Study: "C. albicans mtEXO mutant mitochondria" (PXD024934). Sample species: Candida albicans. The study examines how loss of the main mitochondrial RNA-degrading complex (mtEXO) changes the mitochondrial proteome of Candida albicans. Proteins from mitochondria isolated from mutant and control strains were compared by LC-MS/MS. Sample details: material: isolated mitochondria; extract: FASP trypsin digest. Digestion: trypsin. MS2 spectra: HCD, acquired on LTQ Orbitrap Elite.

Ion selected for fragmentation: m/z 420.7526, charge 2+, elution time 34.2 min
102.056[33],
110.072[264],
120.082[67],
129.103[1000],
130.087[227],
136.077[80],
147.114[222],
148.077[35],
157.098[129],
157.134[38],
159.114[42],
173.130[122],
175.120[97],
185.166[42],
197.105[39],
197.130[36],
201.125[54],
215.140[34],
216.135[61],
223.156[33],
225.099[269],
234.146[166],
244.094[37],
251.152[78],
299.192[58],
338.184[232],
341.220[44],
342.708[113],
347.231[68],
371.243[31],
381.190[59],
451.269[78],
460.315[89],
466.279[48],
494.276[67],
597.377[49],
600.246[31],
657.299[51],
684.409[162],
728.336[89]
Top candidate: GVSHLLSK
Confidence: 0.99
PTMs: none
Formula: C37H65N11O11
Calculated mass: 839.4865 Da
Bonds covered: 6 of 7
Source protein: Cytochrome b-c1 complex subunit 2, mitochondrial (QCR2, P83782)
Protein positions: 46-53
Organism: Candida albicans
Termini: one end was not made by the enzyme
Identified fragments: a(2) (129.10), internal SH (225.10), imm(H) (110.07), internal SHL (338.18), y(1)-NH3 (130.09), y(1) (147.11), y(2) (234.15), y(6) (684.41), b(2) (157.10), internal LS-CO (173.13), y(6)²⁺ (342.71), y(4) (460.32), internal HL (251.15), internal SHLL (451.27), y(3) (347.23), b(5) (494.28), a(3) (216.14), b(4) (381.19), y(5)²⁺ (299.19), internal LS (201.13), y(5) (597.38), a(5) (466.28), internal SH-CO (197.11), internal HL-CO (223.16)